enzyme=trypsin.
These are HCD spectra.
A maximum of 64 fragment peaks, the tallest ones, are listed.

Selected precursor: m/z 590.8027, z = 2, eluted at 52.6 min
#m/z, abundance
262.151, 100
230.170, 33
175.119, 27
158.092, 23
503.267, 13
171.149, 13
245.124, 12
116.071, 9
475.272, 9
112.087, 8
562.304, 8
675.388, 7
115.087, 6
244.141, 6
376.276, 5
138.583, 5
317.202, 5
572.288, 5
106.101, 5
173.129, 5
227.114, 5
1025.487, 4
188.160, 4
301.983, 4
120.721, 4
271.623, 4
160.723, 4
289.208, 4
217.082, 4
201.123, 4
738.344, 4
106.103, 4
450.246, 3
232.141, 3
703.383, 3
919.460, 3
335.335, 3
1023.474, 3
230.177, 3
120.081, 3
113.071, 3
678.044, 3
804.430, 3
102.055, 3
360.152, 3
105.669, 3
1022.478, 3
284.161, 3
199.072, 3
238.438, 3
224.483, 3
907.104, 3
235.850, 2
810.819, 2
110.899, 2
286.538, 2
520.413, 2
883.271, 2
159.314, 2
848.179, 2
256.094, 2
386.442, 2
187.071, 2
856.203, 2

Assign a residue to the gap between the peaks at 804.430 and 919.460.
The distance between the peaks is 115.030, which fits the residue mass of aspartate (D), 115.027.

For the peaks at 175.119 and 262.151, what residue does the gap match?
Between the peaks lies a gap of 87.032, matching serine (S), for which the residue mass is 87.032.

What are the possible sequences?
[TMT6plex]-SGESLTDSR
How sure: 99%

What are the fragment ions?
* 102.055 = imm E
* 112.087 = imm R-NH3
* 158.092 = y1-NH3
* 173.129 = internal SL-CO
* 175.119 = y1
* 187.071 = internal GE
* 199.072 = internal ES-H2O
* 201.123 = internal SL
* 217.082 = internal ES
* 230.170 = intact tag
* 244.141 = y2-H2O
* 245.124 = y2-NH3
* 262.151 = y2
* 289.208 = a1
* 317.202 = b1
* 360.152 = y3-NH3
* 475.272 = a3
* 503.267 = b3
* 572.288 = b4-H2O
* 675.388 = a5
* 703.383 = b5
* 804.430 = b6
* 919.460 = b7

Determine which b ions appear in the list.
b1, b3, b5, b6 and b7.